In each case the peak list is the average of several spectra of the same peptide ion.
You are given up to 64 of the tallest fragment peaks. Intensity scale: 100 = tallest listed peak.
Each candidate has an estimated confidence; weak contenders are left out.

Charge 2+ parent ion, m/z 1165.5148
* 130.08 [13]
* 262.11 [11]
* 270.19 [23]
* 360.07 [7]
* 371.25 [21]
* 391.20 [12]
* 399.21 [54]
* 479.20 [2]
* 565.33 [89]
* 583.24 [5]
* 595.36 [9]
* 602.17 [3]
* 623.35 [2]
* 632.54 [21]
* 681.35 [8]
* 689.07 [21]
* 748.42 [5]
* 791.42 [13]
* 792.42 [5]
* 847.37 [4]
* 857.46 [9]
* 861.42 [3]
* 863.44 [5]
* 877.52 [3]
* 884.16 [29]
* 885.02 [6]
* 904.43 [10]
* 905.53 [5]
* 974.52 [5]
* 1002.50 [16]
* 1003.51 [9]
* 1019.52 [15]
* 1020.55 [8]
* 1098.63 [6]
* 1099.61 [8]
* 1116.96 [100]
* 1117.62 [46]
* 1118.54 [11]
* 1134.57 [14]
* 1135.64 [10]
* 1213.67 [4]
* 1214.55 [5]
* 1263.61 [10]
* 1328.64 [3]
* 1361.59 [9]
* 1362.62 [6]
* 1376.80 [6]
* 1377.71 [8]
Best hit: [Acetyl]-AREPS[Phospho]PEIDDELFNEVYGK [0.99]
Modified residues: acetylation on the N-terminus and phosphorylation on S5
Chemical formula: C99H149N24O39P
Calculated monoisotopic mass: 2329.0151 Da
Share of listed intensity explained: 88%
Order not shown by the fragments: A1-R2, P4-I8, L12-N14, E15-K19
Peak identities: y1-NH3 130.08, b2 270.19, a3 371.25, b3 399.21, b4-NH3 479.20, b5-H3PO4 565.33, y5 595.36, b11-H3PO4(2+) 632.54, b11(2+) 681.35, b12-H3PO4(2+) 689.07, b7-H3PO4 791.42, b7-H3PO4 13C 792.42, a7 861.42, b15-H3PO4(2+) 884.16, b8-H3PO4 904.43, b8-H3PO4 13C 905.53, a8 974.52, b8 1002.50, b8 13C 1003.51, b9-H3PO4 1019.52, b9-H3PO4 13C 1020.55, y9 1098.63, b9-H2O 1099.61, precursor-H3PO4(2+) 1116.96, b9 1117.62, b9 13C 1118.54, b10-H3PO4 1134.57, b10-H3PO4 13C 1135.64, y10 1213.67, b10-H2O 1214.55, b11-H3PO4 1263.61, y11 1328.64, b11 1361.59, b11 13C 1362.62, b12-H3PO4 1376.80

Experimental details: The sample under study is from Zea mays. Fragmentation method: HCD. Fragments were measured at unit resolution, so match them within 0.5 m/z.